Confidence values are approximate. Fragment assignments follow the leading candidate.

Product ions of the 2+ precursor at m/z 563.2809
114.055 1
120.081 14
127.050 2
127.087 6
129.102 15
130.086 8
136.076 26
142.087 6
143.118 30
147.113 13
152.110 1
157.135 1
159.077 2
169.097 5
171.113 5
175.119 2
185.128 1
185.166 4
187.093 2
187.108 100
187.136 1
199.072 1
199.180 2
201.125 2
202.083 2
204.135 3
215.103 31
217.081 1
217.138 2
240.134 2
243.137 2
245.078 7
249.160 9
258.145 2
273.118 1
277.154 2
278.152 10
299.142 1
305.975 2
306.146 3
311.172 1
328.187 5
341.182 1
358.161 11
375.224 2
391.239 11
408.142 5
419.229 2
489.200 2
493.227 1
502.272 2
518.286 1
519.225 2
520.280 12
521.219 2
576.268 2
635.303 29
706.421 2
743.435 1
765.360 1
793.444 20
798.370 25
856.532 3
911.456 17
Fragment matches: 129.102 (y_1-H2O) | 130.086 (y_1-NH3) | 136.076 (imm(Y)) | 147.113 (y_1) | 187.108 (a_2) | 215.103 (b_2) | 217.081 (internal N[+0.9840]E-CO) | 245.078 (internal N[+0.9840]E) | 249.160 (internal LY-CO) | 277.154 (internal LY) | 278.152 (y_2) | 328.187 (b_3) | 358.161 (internal N[+0.9840]EL) | 391.239 (y_3) | 408.142 (internal YN[+0.9840]E) | 489.200 (internal N[+0.9840]ELM) | 502.272 (y_4-H2O) | 520.280 (y_4) | 635.303 (y_5) | 798.370 (y_6) | 911.456 (y_7)
Peptide: DVLYN[+0.9840]ELMK
Certainty: almost certain, 99%
PTMs: deamidation on N5
Matched intensity: 69%
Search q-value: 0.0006
From protein: Aminotransferase (aspB, Q18BK6)
Location: 299-307
Taxon: Clostridioides difficile
Observed mass: 1124.547 Da

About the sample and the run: organism=Clostridioides difficile 630. Recorded for this sample: strain: 630; material: spores; extract: total spore proteins, urea 8 M. Protease for the digest: trypsin. Fragment spectra were generated by HCD and measured on Q Exactive HF.